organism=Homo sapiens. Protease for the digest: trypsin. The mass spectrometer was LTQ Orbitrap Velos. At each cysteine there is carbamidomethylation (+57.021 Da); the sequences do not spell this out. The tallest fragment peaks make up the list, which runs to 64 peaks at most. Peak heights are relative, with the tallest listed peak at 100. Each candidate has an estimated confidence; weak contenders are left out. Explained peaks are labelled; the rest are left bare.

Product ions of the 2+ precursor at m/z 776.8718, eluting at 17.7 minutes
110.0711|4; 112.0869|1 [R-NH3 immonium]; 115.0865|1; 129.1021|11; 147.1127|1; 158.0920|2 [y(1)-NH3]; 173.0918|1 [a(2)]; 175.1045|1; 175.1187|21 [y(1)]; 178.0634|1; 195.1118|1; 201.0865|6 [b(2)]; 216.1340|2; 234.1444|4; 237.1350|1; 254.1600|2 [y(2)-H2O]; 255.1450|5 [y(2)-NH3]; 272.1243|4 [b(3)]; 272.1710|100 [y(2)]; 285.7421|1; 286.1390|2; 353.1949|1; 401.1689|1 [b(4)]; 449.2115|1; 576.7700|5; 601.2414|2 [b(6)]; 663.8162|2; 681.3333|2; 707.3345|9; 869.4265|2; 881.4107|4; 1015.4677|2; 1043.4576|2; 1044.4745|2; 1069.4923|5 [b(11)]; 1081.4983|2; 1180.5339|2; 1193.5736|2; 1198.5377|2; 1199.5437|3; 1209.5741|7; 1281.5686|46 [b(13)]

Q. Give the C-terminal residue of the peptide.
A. R, that is, arginine.

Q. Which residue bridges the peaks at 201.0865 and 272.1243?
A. The gap amounts to 71.0378; the matching residue is alanine (A) at residue mass 71.0371.

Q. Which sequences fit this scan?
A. AEAEAEAGSPRPDPR
Reliability: 99%
Could also be: -

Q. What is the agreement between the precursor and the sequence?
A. The m/z should be 776.8712 in theory, so the error is +0.8 ppm.

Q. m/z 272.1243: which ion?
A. The ion b(3) gives the peak at m/z 272.1243; it corresponds to the first 3 residues (AEA), charge 1+.

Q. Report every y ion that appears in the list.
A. y1 and y2.